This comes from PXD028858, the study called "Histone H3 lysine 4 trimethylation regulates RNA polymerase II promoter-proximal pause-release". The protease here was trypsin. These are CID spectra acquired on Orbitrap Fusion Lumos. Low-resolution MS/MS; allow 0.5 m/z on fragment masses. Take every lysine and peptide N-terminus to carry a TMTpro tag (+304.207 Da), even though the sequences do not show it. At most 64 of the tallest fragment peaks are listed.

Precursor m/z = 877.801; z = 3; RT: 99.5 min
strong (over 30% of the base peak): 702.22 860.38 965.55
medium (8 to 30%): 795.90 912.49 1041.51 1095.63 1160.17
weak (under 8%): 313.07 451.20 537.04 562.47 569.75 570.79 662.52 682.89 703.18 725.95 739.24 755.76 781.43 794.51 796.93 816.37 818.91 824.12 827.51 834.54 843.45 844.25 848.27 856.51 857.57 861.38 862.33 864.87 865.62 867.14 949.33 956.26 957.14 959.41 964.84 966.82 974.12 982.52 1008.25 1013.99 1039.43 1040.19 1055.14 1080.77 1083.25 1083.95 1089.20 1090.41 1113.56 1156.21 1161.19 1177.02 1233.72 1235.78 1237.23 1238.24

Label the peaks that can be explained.
313.07 is y2, 682.89 is b7(2+), 702.22 is y5, 703.18 is y5 M+1, 795.90 is b9(2+), 860.38 is b10(2+), 912.49 is y7, 965.55 is b12(2+), 1041.51 is y8, 1095.63 is b14(2+), 1160.17 is b15(2+), 1233.72 is b16(2+), 1235.78 is b6

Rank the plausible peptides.
TNGKEPELLEPIPYEFM(ox)
Confidence: firm, 99%